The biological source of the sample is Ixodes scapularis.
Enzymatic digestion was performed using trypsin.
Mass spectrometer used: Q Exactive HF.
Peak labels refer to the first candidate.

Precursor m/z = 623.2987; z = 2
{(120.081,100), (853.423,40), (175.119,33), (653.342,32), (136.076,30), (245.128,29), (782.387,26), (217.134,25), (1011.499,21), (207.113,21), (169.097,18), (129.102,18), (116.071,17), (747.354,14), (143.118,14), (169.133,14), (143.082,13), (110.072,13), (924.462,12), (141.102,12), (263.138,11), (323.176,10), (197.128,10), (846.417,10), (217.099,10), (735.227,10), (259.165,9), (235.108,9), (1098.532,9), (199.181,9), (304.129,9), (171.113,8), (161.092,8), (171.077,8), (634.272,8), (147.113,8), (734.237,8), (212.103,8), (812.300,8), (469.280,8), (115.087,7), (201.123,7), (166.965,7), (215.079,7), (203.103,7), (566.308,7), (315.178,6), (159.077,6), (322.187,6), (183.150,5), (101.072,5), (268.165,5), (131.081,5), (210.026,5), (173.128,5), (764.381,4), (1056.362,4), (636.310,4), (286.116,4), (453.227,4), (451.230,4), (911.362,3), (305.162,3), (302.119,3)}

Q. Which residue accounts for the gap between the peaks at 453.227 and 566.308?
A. The gap is 113.081, which matches leucine or isoleucine (L/I), residue mass 113.084.

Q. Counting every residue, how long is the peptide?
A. Residue count: 11.

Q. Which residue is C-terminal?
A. Arginine [R].

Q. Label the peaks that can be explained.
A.
115.087 int(AA-CO)
120.081 imm F
131.081 int(SA-CO)
143.082 int(AA)
159.077 int(SA)
173.128 int(SI-CO)
175.119 y1
201.123 int(SI)
207.113 a2
217.099 b2-H2O
235.108 b2
304.129 b3-H2O
305.162 y2-NH3
322.187 y2
453.227 y3
566.308 y4
636.310 y5-NH3
653.342 y5
764.381 y6-H2O
782.387 y6
853.423 y7
924.462 y8
1011.499 y9
1098.532 y10

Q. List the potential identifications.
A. FSSAAESIMFR
Match confidence: secure, 99%

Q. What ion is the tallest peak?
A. Assignment for m/z 120.081: imm F, i.e. the immonium ion of phenylalanine.

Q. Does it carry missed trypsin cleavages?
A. No missed sites.